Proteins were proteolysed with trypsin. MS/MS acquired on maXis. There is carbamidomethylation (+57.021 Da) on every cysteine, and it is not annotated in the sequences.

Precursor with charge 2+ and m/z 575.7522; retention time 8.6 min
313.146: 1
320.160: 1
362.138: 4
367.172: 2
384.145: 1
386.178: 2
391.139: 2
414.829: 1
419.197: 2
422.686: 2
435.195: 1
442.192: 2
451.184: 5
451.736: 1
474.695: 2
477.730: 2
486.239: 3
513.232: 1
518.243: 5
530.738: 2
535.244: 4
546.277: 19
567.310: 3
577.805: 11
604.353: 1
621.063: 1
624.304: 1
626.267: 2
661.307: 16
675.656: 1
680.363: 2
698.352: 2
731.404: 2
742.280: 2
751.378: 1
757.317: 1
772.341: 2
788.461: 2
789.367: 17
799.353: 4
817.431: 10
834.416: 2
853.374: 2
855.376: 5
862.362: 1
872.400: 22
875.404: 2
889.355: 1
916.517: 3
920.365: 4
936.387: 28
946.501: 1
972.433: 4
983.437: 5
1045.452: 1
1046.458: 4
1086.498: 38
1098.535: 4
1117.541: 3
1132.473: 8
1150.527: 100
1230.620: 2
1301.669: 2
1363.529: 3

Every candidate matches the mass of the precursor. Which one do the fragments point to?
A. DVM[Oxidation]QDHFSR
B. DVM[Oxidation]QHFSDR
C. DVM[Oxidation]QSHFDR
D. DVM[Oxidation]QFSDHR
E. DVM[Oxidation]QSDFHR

Which one? A, DVM[Oxidation]QDHFSR. Matched b and y ions per candidate: 8 for A, 5 for B, 5 for C, 5 for D and 5 for E.

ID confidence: very strong
Assigned peaks: 936.39 y7, 872.40 y7-64, 546.28 y4, 789.37 y6, 661.31 y5, 518.24 y8^2+, 362.14 b3, 486.24 y8-64^2+, 772.34 y6-17, 386.18 y6-18^2+, 742.28 b6, 889.36 b7